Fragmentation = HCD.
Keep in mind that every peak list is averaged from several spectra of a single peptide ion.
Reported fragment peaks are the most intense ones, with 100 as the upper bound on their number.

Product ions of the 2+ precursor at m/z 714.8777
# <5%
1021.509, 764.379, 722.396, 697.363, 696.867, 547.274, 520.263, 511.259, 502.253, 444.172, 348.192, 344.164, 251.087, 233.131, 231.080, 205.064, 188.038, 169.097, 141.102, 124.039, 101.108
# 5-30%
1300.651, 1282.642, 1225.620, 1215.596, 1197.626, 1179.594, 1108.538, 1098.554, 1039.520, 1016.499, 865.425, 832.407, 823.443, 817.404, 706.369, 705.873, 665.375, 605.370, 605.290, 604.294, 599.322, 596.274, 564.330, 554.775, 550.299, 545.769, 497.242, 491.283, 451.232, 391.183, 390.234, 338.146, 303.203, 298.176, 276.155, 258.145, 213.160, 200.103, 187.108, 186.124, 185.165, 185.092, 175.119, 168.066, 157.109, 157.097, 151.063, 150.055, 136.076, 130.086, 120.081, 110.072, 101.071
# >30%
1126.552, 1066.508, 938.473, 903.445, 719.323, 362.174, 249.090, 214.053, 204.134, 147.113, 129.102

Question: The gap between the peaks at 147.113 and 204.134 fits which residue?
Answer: gap=57.021; residue=glycine (G); residue mass=57.021

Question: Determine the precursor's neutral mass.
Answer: Neutral mass: 1427.741 Da; formula: (m/z − 1.00728) × 2.

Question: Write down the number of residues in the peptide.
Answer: 13 amino acid residues.

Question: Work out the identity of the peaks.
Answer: K immonium 101.108, F immonium 120.081, y1-H2O 129.102, y1-NH3 130.086, y1 147.113, y2-H2O 186.124, y2-NH3 187.108, y2 204.134, y3 303.203, y4 390.234, y5 491.283, b9-H2O++ 511.259, b9++ 520.263, b10-H2O++ 554.775, b4 564.330, b5 665.375, prec-H2O++ 705.873, prec-NH3++ 706.369, b6 722.396, y8 764.379, b7 823.443, y9 865.425, b8 938.473, b9-H2O 1021.509, b9 1039.520, a10 1098.554, b10-H2O 1108.538, b10 1126.552, a11 1197.626, b11 1225.620, b12 1282.642

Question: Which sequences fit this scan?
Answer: RFFITGTDTSVGK (99%)

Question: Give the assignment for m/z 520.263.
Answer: The m/z 520.263 peak is b9++, meaning the first 9 residues (RFFITGTDT), charge 2+.